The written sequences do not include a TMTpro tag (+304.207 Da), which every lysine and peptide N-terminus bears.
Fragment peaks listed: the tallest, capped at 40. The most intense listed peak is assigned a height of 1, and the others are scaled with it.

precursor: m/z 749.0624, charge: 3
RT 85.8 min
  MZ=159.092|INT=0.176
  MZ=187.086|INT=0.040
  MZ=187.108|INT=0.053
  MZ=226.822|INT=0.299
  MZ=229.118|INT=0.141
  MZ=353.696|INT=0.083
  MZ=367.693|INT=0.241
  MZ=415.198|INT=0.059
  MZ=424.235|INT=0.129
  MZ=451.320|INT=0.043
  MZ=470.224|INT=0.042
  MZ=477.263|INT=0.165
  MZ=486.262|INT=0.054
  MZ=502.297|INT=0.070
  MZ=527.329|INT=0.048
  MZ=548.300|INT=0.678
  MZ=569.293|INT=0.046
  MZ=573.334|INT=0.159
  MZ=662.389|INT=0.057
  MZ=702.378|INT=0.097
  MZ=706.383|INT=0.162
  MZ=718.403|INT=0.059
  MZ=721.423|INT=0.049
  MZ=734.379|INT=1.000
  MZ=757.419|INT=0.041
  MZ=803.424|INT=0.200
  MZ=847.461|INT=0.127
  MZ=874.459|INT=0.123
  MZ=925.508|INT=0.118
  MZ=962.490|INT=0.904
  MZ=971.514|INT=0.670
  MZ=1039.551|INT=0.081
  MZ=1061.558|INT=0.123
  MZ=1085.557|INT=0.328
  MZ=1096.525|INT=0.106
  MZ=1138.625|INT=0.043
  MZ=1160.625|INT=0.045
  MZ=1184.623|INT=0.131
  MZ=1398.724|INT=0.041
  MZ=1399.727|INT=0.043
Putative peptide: GDAWIDVVNPATEAVIS(+27.99)R - good, 85%; else something unlisted - speculative, 15%
Mods: formylation on S17 | Molecular formula: C93[13C]7H158N24[15N]2O32 | Cleavages seen: 13 of 17 | Measured neutral mass: 2244.165 Da | Residues the ladder does not order: G1-D2, V15-R18
Fragment annotation:
159.092,W immonium
229.118,internal-ID
415.198,internal-WID
470.224,internal-PATEA
477.263,b2
486.262,y9++
502.297,y4
548.300,b3
569.293,internal-PATEAV
573.334,y5
702.378,y6
706.383,a4
734.379,b4
803.424,y7
847.461,b5
874.459,y8
962.490,b6
971.514,y9
1061.558,b7
1085.557,y10
1160.625,b8
1184.623,y11
1398.724,y13
1399.727,y13 M+1

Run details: Digestion: trypsin. For these measurements the instrument was Orbitrap Fusion Lumos.